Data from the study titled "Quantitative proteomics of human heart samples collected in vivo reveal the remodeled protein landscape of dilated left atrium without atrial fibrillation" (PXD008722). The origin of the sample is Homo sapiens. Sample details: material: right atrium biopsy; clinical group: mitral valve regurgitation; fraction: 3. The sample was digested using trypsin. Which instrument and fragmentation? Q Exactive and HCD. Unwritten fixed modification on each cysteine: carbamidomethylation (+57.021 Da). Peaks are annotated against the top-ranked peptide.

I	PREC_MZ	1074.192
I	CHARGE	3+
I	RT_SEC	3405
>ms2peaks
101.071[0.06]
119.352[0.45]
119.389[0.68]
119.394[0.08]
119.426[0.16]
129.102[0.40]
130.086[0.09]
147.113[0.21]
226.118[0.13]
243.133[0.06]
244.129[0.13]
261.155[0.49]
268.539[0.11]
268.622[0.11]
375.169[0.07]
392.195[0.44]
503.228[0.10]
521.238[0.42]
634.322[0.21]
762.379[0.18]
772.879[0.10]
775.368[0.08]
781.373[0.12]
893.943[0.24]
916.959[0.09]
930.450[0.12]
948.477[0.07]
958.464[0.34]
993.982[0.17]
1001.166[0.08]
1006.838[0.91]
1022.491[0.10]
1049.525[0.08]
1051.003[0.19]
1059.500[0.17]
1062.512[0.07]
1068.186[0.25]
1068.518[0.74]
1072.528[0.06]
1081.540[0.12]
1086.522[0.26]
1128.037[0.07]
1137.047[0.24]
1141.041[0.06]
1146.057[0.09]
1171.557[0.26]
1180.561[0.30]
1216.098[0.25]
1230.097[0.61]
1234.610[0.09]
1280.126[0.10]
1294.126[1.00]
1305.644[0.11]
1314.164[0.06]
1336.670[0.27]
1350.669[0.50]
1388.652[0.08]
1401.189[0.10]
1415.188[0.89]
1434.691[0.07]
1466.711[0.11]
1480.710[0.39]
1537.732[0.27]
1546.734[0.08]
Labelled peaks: y1 +K 147.113 | y2 +N 261.155 | y3 +M 392.195 | y4 +E 521.238 | y5 +I 634.322 | y6 +Q 762.379 | y8 +SV 948.477 | y9 +T 1049.525 | y12 +GGA 1234.610 | y13 +A 1305.644 | y14 +E 1434.691 | y17 2+ +RLE 916.959 | y20 2+ +ISE 1081.540 | y21 2+ +E 1146.057 | y27 3+ 1006.838 | b8 930.450 | b9 +E 1059.500 | b12 +ISE 1388.652 | b13 2+ +R 772.879 | b15 2+ +LE 893.943 | b16 2+ +E 958.464 | b17 2+ +A 993.982 | b18 2+ +G 1022.491 | b19 2+ +G 1051.003 | b20 2+ +A 1086.522 | b21 2+ +T 1137.047 | b22 2+ +S 1180.561 | b23 2+ +V 1230.097 | b24 2+ +Q 1294.126 | b25 2+ +I 1350.669 | b26 2+ +E 1415.188 | b27 2+ +M 1480.710 | b28 2+ +N 1537.732 | y1-H2O 129.102 | y1-NH3 130.086 | y2-NH3 244.129 | y3-NH3 375.169 | y4-H2O 503.228 | y20-H2O 2+ 1072.528 | y25-NH3 2+ 1401.189 | b21-H2O 2+ 1128.037 | b22-H2O 2+ 1171.557 | prec-H2O 3+ 1068.186 | prec-NH3 3+ 1068.518 | EL internal 243.133 | immonium Q 101.071
Peptide candidates: {"SDLSRELEEISERLEEAGGATSVQIEMNK": "near certain"}
Modified residues: none
Chemical formula: C132H222N38O53S
Monoisotopic mass: 3219.5565 Da
Bond coverage: 19 of 28
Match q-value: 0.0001
Stretches of unproven order: S1-D2, L3-E8, I10-E12, L14-E15